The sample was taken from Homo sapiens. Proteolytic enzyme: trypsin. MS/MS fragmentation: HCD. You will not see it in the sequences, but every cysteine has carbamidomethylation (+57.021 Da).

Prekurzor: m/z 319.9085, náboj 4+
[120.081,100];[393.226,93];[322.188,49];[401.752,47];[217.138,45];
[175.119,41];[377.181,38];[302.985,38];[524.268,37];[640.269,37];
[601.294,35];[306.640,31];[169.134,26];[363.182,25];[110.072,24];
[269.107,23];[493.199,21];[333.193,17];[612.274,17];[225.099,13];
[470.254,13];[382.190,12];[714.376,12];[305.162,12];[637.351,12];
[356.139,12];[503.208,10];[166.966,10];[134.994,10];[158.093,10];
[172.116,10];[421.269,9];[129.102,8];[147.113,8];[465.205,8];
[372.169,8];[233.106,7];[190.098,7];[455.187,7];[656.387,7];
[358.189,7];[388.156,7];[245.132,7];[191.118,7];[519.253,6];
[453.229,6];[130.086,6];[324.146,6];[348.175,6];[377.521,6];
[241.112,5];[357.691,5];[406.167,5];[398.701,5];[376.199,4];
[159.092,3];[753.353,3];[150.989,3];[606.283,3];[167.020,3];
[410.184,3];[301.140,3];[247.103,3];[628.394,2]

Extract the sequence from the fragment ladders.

At charge 4+, a precursor m/z of 319.9085 gives a neutral mass of 1275.605 Da.

The y series goes from the C-terminus, and its starting value is water plus a proton (19.018):
y1 175.119: +156.101 = R
y2 322.188: +147.069 = F
y3 393.226: +71.038 = A
y4 524.268: +131.042 = M
y5 637.351: +113.083 = L/I
Last y -> MH+ (whole peptide): 639.26 = a gap of unknown composition

b ladder, starting at 1.007 for a proton, read from the N-terminus:
b(n) 372.169: +371.162 = a gap of unknown composition
b(n) 503.208: +131.039 = M
b(n) 640.269: +137.061 = H
b(n) 753.353: +113.084 = L/I

Together the steps give [gap 371.162]MHLMAFR, with each open stretch written as its mass. Mass does not tell L from I, so L stands for either.

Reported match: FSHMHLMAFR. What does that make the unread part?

FSH accounts for the 371.162 gap (calc. 371.159).
The peptide's calculated mass is 1275.601 Da.

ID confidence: very strong
Peak identities:
| m/z | ion |
|---|---|
| 175.119 | y1 +R |
| 322.188 | y2 +F |
| 393.226 | y3 +A |
| 524.268 | y4 +M |
| 637.351 | y5 +L |
| 453.229 | y7(2+) +MH |
| 348.175 | y8(3+) +H |
| 372.169 | b3 +FSH |
| 503.208 | b4 +M |
| 640.269 | b5 +H |
| 753.353 | b6 +L |
| 377.181 | b6(2+) |
| 158.093 | y1-17 |
| 305.162 | y2-17 |
| 376.199 | y3-17 |
| 612.274 | a5 |
| 217.138 | internal-LM-28 |
| 225.099 | internal-SH |
| 241.112 | internal-HM-28 |
| 245.132 | internal-LM |
| 269.107 | internal-HM |
| 356.139 | internal-SHM |
| 382.190 | internal-MHL |
| 406.167 | internal-HMH |
| 493.199 | internal-SHMH |
| 519.253 | internal-HMHL |
| 110.072 | Imm-H |
| 120.081 | Imm-F |